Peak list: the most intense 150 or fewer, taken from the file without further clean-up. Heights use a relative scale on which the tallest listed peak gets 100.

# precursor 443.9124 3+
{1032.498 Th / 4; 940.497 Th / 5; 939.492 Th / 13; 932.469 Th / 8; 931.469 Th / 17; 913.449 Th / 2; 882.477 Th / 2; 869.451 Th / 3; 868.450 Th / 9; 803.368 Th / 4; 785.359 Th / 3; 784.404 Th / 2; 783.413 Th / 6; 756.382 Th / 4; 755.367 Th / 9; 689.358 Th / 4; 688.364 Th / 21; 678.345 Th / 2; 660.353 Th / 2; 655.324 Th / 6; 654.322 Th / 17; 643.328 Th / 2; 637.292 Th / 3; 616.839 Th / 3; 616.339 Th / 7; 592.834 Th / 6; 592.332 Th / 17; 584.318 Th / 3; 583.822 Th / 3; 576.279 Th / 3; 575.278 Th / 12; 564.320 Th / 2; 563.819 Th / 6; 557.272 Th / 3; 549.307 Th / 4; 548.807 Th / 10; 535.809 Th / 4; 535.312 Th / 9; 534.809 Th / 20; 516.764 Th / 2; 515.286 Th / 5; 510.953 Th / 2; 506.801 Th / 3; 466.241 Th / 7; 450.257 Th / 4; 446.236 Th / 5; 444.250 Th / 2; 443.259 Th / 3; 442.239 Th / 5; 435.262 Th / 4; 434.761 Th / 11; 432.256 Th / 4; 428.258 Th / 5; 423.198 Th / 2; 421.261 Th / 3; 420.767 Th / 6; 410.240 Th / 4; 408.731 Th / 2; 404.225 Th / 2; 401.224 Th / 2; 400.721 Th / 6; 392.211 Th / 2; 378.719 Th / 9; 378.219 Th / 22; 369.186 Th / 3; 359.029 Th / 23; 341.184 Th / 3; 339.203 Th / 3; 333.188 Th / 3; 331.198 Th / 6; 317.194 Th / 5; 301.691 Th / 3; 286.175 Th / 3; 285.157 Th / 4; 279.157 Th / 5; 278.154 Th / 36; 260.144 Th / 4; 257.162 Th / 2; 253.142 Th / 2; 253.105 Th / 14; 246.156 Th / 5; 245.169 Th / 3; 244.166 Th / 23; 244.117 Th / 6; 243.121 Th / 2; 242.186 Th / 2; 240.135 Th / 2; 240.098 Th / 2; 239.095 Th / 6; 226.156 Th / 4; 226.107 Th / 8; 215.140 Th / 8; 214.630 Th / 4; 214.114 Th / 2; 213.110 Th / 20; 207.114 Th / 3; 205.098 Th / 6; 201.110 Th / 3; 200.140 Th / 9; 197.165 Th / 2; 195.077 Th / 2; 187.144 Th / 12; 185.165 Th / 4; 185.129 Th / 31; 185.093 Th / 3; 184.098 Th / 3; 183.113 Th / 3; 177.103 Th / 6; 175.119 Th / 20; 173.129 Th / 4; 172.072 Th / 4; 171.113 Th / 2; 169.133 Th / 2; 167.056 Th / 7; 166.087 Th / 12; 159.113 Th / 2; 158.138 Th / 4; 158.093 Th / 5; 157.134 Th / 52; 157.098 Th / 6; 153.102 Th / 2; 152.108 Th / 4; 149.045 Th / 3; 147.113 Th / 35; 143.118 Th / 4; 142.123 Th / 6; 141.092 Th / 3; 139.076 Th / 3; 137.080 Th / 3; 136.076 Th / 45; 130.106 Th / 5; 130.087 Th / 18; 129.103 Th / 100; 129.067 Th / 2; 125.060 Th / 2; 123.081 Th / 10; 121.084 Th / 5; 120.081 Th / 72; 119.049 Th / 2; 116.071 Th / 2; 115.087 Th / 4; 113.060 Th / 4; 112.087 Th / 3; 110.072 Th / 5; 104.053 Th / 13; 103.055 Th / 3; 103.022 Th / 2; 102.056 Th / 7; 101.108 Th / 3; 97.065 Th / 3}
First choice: IALTPDRAVDMK 90%
Mods: none | Monoisotopic mass: 1328.7122 Da | Error: +2.4 ppm | From protein: Pyruvate, phosphate dikinase (ppdK, A0A0K2GF53) | Residues: 411-422 | Organism: Nitrospira moscoviensis
Fragment annotation: 101.11 imm. K | 104.05 imm. M | 112.09 imm. R-NH3 | 129.10 y1-H2O | 130.09 y1-NH3 | 130.11 y1-H2O isotope | 147.11 y1 | 157.13 a2 | 158.14 a2 isotope | 185.13 b2 | 260.14 y2-H2O | 278.15 y2 | 279.16 y2 isotope | 286.18 internal ALT | 442.24 internal DRAV | 466.24 y8 2+ | 516.76 y9 2+ | 654.32 internal PDRAVD | 655.32 internal PDRAVD isotope | 913.45 y8-H2O | 931.47 y8 | 932.47 y8 isotope
Probably mixed in: EQLAAKLEEAAR (3+, m/z 443.58): 175.12 y1 | 246.16 y2 | 317.19 y3 | 446.24 y4 | 575.28 y5 | 688.36 y6

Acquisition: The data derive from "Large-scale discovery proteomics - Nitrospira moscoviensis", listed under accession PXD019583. Source organism: Nitrospira moscoviensis. Recorded for this sample: strain: M-1; genome: NZ_CP011801.1; material: cells; medium: NOB mineral salts medium with nitrite; setting: membrane bioreactor, steady state; extract: membrane protein fraction (DDM solubilised). Peptides were generated by digestion with trypsin. Acquisition instrument: Q Exactive.